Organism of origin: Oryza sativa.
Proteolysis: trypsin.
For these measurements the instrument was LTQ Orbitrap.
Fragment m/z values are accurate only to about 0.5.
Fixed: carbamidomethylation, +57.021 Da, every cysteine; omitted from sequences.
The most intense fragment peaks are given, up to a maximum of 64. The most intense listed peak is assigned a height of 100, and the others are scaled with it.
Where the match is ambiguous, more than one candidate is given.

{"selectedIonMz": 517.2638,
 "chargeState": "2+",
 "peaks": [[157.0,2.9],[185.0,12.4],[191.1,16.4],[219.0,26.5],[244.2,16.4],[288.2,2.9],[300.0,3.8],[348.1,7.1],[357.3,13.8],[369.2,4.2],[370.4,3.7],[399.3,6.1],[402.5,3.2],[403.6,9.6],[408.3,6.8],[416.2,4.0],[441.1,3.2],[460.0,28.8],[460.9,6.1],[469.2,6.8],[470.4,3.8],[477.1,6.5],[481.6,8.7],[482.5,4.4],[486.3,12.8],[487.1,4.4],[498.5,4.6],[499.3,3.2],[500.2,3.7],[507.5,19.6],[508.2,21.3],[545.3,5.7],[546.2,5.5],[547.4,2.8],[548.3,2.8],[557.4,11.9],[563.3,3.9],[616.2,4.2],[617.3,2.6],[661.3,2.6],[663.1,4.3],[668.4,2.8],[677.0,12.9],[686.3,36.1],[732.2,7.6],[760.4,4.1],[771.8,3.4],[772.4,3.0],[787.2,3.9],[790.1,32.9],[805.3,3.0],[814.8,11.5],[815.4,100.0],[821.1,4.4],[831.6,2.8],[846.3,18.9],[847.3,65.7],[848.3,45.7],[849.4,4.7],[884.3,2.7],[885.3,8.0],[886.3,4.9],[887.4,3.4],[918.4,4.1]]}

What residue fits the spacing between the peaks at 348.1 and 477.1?
Here the gap is 129.0, a match for glutamate (E) with its residue mass of 129.0.

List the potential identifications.
AFEEAELPK (confidence 0.99)

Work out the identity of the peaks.
815.4: y7+, 686.3: y6+, 219.0: b2+, 508.2: parent-H2O++, 191.1: a2+, 244.2: y2+, 357.3: y3+, 486.3: y4+, 557.4: y5+, 481.6: y8++, 348.1: b3+, 469.2: y4-NH3+, 408.3: y7++, 477.1: b4+, 772.4: b7-H2O+, 668.4: y6-H2O+

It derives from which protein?
OSJNBa0084K11.15 protein (OSJNBa0084K11.15, Q7XUR6), residues 192 to 200; number of other genes with the same peptide: 1.

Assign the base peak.
m/z 815.4 is y7+: the last 7 residues (EEAELPK), charge 1+.

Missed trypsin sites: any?
None.